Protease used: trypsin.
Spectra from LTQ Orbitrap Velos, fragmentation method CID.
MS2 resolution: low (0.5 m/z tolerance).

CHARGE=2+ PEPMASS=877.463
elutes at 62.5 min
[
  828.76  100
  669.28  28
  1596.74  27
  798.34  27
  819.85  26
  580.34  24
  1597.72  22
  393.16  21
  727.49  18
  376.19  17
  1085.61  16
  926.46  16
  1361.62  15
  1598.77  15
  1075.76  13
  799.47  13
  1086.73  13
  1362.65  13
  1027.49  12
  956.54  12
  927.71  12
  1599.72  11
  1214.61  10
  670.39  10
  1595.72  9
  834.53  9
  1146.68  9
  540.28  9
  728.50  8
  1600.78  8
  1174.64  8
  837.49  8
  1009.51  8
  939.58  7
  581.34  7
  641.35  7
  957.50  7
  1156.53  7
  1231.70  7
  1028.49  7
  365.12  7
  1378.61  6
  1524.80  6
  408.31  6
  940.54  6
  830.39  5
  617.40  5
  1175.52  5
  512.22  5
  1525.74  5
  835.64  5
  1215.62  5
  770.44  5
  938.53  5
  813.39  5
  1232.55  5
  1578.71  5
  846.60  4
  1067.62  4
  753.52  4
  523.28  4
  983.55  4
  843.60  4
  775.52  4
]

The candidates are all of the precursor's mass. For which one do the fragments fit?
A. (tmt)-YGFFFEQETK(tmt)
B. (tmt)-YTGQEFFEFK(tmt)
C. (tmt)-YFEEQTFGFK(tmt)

(tmt)-YFEEQTFGFK(tmt), choice C.

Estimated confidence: confident
Annotated peaks: y5 = 828.76 | b3 = 669.28 | b4 = 798.34 | y3 = 580.34 | b1 = 393.16 | y4 = 727.49 | y1 = 376.19 | y7 = 1085.61 | b5 = 926.46 | y9 or b9-17 = 1361.62 | b4+i = 799.47 | y7+i = 1086.73 | b6 = 1027.49 | y6 = 956.54 | y8 = 1214.61 | b3+i = 670.39 | b2 = 540.28 | y4+i = 728.50 | b7 = 1174.64 | b6-18 = 1009.51 | y6-17 = 939.58 | y3+i = 581.34 | a3 = 641.35 | y6+i = 957.50 | b7-18 = 1156.53 | b8 = 1231.70 | b6+i = 1028.49 | a1 = 365.12 | b9 = 1378.61 | y6-17+i = 940.54 | b7+i = 1175.52 | a2 = 512.22 | y8+i = 1215.62 | a4 = 770.44 | y6-18 = 938.53 | b8+i = 1232.55 | y7-18 = 1067.62 | y2 = 523.28